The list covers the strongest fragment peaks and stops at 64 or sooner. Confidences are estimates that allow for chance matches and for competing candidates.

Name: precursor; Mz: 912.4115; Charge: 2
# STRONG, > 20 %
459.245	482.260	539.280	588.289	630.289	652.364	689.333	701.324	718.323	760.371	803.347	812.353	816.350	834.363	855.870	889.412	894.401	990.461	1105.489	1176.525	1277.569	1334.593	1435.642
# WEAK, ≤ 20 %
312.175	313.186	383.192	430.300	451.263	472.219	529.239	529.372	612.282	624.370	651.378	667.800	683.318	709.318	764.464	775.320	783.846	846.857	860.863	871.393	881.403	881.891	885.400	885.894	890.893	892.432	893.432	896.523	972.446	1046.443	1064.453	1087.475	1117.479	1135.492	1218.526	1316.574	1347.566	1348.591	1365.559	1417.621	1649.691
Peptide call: LSGMTGTADTEATEFHR - 0.99
Calculated monoisotopic mass: 1822.8156 Da
Explained intensity: 75%
Backbone bonds with an ion: 16 of 16
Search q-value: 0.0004
Measured neutral mass: 1822.808 Da
Order not shown by the fragments: none
Fragment matches: {"990.461": "y8", "1105.489": "y9", "760.371": "y6", "1176.525": "y10", "812.353": "y15++", "1334.593": "y12", "689.333": "y5", "718.323": "y13++", "459.245": "y3", "834.363": "b9", "1435.642": "y13", "588.289": "y4", "889.412": "y7", "1277.569": "y11", "701.324": "b8-H2O", "803.347": "y15-H2O++", "855.870": "y16++", "816.350": "b9-H2O", "630.289": "b7-H2O", "709.318": "y13-H2O++", "1649.691": "b16", "1046.443": "b11-H2O", "1347.566": "b14-H2O", "783.846": "y14++", "312.175": "y2", "1117.479": "b12-H2O", "846.857": "y16-H2O++", "1316.574": "y12-H2O", "1417.621": "y13-H2O", "472.219": "b5-H2O", "1064.453": "b11", "667.800": "y12++", "529.239": "b6-H2O", "972.446": "y8-H2O", "1087.475": "y9-H2O", "1218.526": "b13-H2O", "871.393": "y7-H2O", "1135.492": "b12"}

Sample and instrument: Enzyme used for proteolysis: trypsin. The fragmentation method was CID, and the measurements were made on LTQ Orbitrap Velos.